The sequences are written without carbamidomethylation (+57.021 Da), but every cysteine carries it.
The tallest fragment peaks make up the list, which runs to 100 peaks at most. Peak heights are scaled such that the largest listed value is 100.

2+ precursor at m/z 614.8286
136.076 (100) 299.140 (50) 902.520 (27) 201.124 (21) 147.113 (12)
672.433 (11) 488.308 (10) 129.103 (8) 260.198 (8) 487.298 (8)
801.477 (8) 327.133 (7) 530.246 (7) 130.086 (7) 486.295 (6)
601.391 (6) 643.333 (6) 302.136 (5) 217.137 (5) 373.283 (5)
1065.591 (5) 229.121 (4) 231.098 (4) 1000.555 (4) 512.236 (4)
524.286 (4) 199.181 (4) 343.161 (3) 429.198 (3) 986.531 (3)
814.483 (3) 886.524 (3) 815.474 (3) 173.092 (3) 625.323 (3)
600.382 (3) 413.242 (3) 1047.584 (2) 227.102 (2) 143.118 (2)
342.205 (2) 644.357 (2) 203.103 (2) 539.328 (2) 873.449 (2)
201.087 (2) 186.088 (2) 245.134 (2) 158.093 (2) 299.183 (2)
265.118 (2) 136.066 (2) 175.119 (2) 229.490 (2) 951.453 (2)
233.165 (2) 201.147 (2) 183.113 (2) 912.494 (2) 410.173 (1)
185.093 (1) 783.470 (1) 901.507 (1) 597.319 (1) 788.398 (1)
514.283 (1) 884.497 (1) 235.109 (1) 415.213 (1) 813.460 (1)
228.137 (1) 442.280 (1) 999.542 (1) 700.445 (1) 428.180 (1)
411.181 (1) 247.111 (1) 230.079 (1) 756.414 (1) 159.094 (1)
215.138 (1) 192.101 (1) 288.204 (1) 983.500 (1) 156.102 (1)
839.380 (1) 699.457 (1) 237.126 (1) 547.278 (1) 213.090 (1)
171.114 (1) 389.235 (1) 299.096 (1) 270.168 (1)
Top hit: YYTEAIDLIK - 99%
Elemental formula: C58H89N11O18 | Theoretical neutral mass: 1227.6387 Da | Precursor mass error: +3.2 ppm | Explained intensity: 72% | Residues whose order the peaks leave open: none
What each peak is: imm(Y) = 136.08 | a2 = 299.14 | y8 = 902.52 | internal-ID-28 = 201.12 | y1 = 147.11 | y6 = 672.43 | y4 = 488.31 | y1-18 = 129.10 | y2 = 260.20 | y7 = 801.48 | b2 = 327.13 | y1-17 = 130.09 | y5 = 601.39 | internal-TEA = 302.14 | y3 = 373.28 | y9 = 1065.59 | internal-ID = 229.12 | internal-TE = 231.10 | y9-18^2 = 524.29 | internal-EAID = 429.20 | internal-EA-28 = 173.09 | internal-AIDL = 413.24 | y9-18 = 1047.58 | internal-IDL = 342.21 | internal-TE-28 = 203.10 | internal-EA = 201.09 | internal-YT = 265.12 | b8-18 = 951.45 | b3-18 = 410.17 | y7-18 = 783.47 | y8-18 = 884.50 | b3 = 428.18 | internal-YT-28 = 237.13 | internal-TE-18 = 213.09

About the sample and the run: Sample details: organism: Plasmodium falciparum; strain: NF54; extract: streptavidin pull-down of biotinylated proteins; method: nanoLC-MS/MS Orbitrap Exploris 480 DDA positive mode. Proteolysis: trypsin. Fragmentation: HCD.